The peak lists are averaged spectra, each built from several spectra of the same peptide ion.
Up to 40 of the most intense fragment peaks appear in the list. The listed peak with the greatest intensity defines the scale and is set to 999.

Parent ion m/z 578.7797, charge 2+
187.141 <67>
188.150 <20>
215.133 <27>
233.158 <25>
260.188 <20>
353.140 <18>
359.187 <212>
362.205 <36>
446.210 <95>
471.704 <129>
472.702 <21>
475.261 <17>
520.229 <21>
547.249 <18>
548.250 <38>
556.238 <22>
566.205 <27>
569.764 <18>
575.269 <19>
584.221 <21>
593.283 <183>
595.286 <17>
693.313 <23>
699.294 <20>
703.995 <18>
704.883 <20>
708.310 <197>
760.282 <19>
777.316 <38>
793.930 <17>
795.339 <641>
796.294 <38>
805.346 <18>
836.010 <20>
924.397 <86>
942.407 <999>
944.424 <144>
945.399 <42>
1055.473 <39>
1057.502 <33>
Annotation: 359.187 (y3 +PDK), 446.210 (y4 +S), 593.283 (y5 +F), 708.310 (y6 +D), 795.339 (y7 +S), 942.407 (y8 +F), 471.704 (y8(2+)), 1055.473 (y9 +L), 215.133 (b2 +TL), 362.205 (b3 +F), 575.269 (y5-18), 777.316 (y7-18), 924.397 (y8-18), 693.313 (b6-18), 187.141 (a2), 569.764 (precursor-18(2+))
Candidates: {"TLFSDFSPDK": 0.99}
Modified residues: none; Elemental formula: C53H77N11O18; Calculated monoisotopic mass: 1155.5448 Da; Bonds covered: 7 of 9; Order not shown by the fragments: P8-K10

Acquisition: The origin of the sample is Zea mays. Fragment ions were generated by CID.